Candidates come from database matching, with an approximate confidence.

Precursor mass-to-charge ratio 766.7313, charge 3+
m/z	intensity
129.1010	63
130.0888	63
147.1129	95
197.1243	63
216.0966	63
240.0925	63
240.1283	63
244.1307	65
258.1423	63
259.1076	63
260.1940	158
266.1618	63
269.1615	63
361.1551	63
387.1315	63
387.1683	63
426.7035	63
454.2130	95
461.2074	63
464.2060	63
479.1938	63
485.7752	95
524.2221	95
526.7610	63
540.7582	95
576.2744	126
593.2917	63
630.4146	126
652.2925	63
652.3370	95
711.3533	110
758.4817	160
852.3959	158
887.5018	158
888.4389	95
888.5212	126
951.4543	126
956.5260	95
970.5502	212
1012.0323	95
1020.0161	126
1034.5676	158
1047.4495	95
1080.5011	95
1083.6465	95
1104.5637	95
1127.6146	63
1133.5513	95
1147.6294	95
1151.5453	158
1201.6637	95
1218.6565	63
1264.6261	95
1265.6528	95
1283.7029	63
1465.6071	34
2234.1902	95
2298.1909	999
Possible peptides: {"SGNQHKAEVEAIM[+15.9949]EQLKELK": "99%"}
Formula: C97H164N28O34S
Intensity explained: 61%
Observed mass: 2297.172 Da
Explained peaks:
147.1129 y1
260.1940 y2
630.4146 y5
758.4817 y6
1034.5676 y8
1147.6294 y9
1218.6565 y10
956.5260 y16 2+
259.1076 b3
387.1683 b4
524.2221 b5
852.3959 b8
426.7035 b8 2+
951.4543 b9
1080.5011 b10
540.7582 b10 2+
1151.5453 b11
576.2744 b11 2+
1264.6261 b12
1020.0161 b18 2+
129.1010 y1-H2O
130.0888 y1-NH3
1083.6465 y9-CH4SO
1201.6637 y10-NH3
1012.0323 y17-NH3 2+
1133.5513 b11-H2O
2298.1909 precursor
266.1618 internal-HK
461.2074 internal-EAIM[+15.9949]

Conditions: This one is from Sus scrofa domesticus. Protein digestion was performed with trypsin. MS/MS acquired on TripleTOF 5600.